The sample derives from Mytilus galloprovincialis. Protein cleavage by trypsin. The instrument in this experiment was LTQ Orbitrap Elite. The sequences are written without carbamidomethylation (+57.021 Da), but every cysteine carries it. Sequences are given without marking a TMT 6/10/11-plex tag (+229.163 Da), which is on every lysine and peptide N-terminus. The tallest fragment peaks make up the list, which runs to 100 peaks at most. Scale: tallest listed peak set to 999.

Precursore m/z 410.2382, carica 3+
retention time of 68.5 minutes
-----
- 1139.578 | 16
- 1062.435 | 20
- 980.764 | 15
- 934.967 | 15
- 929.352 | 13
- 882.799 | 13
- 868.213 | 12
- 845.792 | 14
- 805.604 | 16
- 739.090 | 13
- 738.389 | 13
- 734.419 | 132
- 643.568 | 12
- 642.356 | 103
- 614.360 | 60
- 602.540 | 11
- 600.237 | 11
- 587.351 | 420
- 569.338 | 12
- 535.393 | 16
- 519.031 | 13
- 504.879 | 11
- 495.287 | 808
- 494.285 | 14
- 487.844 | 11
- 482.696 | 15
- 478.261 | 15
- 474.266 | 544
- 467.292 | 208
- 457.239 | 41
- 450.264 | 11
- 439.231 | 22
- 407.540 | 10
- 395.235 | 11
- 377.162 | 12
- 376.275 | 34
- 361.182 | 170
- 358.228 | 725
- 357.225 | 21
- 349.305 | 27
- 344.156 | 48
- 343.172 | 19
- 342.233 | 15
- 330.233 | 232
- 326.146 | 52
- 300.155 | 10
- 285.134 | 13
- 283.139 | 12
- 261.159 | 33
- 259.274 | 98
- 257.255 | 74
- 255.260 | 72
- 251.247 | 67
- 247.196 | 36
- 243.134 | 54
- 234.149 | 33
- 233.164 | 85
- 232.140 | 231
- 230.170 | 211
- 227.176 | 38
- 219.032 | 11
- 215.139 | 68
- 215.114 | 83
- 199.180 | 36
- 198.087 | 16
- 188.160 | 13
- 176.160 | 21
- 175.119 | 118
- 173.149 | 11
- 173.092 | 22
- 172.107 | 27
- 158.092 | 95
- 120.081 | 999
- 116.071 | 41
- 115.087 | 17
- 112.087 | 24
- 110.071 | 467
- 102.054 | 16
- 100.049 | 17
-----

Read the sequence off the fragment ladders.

Precursor (3+) at m/z 410.2382: neutral mass 1227.693 Da.

In the y series, reading runs from the C-terminus and begins at water plus a proton (19.018):
y1 175.119: +156.101 = R
y2 232.140: +57.021 = G
y3 361.182: +129.042 = E
y4 474.266: +113.084 = L/I
y5 587.351: +113.085 = L/I
y6 734.419: +147.068 = F
MH+ - last y ion: 494.28 = a gap that may be H + Q, after taking off the terminal +229.16 (this step gives no order)

Reading the b ions from the N-terminus, with a proton (1.007) as the start:
b1 358.228: +357.221 = Q with the terminal +229.16
b2 495.287: +137.059 = H
b3 642.356: +147.069 = F

Sequence matched: QHFILEGR (theoretical mass 1227.693 Da). Note that the steps do not separate L from I.

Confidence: 99%
Peak assignments:
102.054: immonium E
110.071: immonium H
112.087: immonium R-NH3
120.081: immonium F
158.092: y1-NH3
175.119: y1
199.180: int(IL-CO)
215.114: y2-NH3
215.139: int(LE-CO)
227.176: int(IL)
230.170: tag ion
232.140: y2
233.164: int(FI-CO)
243.134: int(LE)
261.159: int(FI)
285.134: int(HF)
300.155: int(LEG)
330.233: a1
343.172: y3-H2O
344.156: y3-NH3
358.228: b1
361.182: y3
457.239: y4-NH3
467.292: a2
474.266: y4
478.261: b2-NH3
495.287: b2
569.338: y5-H2O
587.351: y5
614.360: a3
642.356: b3
734.419: y6